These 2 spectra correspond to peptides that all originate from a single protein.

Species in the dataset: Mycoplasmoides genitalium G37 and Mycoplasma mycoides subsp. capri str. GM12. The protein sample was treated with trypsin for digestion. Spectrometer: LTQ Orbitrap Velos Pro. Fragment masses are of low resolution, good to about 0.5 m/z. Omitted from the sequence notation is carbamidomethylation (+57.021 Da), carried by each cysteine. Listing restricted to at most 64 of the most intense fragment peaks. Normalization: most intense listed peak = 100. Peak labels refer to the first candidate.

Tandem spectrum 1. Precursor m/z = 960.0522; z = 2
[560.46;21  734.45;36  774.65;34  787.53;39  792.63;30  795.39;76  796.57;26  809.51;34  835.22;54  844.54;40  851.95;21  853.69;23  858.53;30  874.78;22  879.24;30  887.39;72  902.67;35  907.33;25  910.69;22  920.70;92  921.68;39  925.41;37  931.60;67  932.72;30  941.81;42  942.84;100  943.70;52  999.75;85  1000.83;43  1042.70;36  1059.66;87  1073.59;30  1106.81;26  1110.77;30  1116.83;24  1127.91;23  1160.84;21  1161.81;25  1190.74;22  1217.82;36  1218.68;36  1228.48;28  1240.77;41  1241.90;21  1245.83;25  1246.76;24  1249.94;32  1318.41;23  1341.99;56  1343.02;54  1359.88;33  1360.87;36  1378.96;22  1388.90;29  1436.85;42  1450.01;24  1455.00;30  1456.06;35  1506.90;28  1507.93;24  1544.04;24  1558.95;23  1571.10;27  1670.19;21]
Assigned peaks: 902.67 [y9+]; 999.75 [y10+ +P]; 1127.91 [y11+ +Q]; 1240.77 [y12+ +I]; 1341.99 [y13+ +T]; 1455.00 [y14+ +L]; 835.22 [y16++ +VD]; 792.63 [b7+]; 920.70 [b8+ +Q]; 1116.83 [b10+ +PV]; 1359.88 [b12+ +KD]; 1544.04 [b14+ +AL]; 774.65 [b7-H2O+]; 560.46 [y6+ or b5-H2O+]; 921.68 [b8+ isotope]; 1000.83 [y10+ isotope]; 1241.90 [y12+ isotope]; 1343.02 [y13+ isotope]; 1456.06 [y14+ isotope]
Proposed sequence: HLVDLTIQPVKDALSAAK (99%)

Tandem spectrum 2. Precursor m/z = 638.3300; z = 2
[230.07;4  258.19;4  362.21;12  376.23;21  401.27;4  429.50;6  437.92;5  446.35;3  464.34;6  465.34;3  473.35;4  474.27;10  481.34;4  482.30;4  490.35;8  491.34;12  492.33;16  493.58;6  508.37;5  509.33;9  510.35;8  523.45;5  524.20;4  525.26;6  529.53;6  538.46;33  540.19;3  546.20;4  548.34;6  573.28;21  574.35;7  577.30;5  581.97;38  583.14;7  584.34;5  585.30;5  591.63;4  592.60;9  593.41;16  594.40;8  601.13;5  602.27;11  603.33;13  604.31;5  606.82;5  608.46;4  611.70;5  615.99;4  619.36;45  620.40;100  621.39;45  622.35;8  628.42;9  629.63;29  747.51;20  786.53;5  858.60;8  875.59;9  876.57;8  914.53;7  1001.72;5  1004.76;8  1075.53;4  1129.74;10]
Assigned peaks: 362.21 [y3+ +SQK]; 490.35 [y4+ +Q]; 619.36 [y5+ +E]; 747.51 [y6+ +K]; 875.59 [y7+ +Q]; 1004.76 [y8+ +E]; 1075.53 [y9+ +A]; 538.46 [y9++]; 581.97 [y10++ +S]; 401.27 [b4+]; 786.53 [b7+ +QKE]; 914.53 [b8+ +Q]; 1001.72 [b9+ +S]; 1129.74 [b10+ +Q]; 258.19 [y2-NH3+]; 473.35 [y4-NH3+]; 858.60 [y7-NH3+]; 629.63 [p-H2O++]
Proposed sequence: ISAEQKEQSQK (99%)

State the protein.
Chaperone protein DnaK (dnaK, Q6MT06, Mycoplasma mycoides).

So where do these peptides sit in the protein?
HLVDLTIQPVKDALSAAK (283-300), ISAEQKEQSQK (529-539).

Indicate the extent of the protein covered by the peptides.
5% coverage, from 29 of 591 residues.